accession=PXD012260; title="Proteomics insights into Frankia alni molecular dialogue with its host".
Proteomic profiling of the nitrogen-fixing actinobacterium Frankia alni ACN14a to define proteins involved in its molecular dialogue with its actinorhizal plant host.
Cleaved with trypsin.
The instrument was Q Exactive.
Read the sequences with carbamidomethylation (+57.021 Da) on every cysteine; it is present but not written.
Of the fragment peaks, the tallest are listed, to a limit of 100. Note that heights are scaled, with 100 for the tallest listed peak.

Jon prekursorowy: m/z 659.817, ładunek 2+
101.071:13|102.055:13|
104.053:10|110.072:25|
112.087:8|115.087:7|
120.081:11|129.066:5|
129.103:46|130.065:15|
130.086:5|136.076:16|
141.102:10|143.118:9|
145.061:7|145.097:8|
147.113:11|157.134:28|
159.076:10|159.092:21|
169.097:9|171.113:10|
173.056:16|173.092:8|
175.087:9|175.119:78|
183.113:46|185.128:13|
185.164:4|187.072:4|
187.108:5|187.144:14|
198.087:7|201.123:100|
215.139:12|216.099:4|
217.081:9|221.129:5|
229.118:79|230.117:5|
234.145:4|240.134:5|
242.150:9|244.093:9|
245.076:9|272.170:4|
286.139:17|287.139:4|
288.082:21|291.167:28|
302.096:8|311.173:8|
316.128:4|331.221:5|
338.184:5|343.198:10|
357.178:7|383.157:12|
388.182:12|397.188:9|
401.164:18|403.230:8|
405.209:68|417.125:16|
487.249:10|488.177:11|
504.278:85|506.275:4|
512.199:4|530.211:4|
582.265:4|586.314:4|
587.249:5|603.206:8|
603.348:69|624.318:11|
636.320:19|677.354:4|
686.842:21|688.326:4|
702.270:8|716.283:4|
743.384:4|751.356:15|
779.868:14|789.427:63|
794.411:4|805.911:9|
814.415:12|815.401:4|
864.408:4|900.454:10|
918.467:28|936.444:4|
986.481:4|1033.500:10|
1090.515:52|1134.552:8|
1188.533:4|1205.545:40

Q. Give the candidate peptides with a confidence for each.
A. LDGDEWVVNGSK (near certain)

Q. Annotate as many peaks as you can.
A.
147.113,y1
234.145,y2
291.167,y3
405.209,y4
504.278,y5
603.348,y6
789.427,y7
918.467,y8
1033.500,y9
1090.515,y10
1205.545,y11
229.118,b2
286.139,b3
401.164,b4
530.211,b5
716.283,b6
129.103,y1-H2O
130.086,y1-NH3
388.182,y4-NH3
487.249,y5-NH3
586.314,y6-NH3
900.454,y8-H2O
383.157,b4-H2O
512.199,b5-H2O
201.123,a2
145.061,internal GS
173.056,internal DG
217.081,internal DE-CO
245.076,internal DE
288.082,internal DGD
302.096,internal GDE
316.128,internal EW
417.125,internal DGDE
488.177,internal GDEW
102.055,Imm-E
159.092,Imm-W

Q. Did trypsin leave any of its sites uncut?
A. Zero.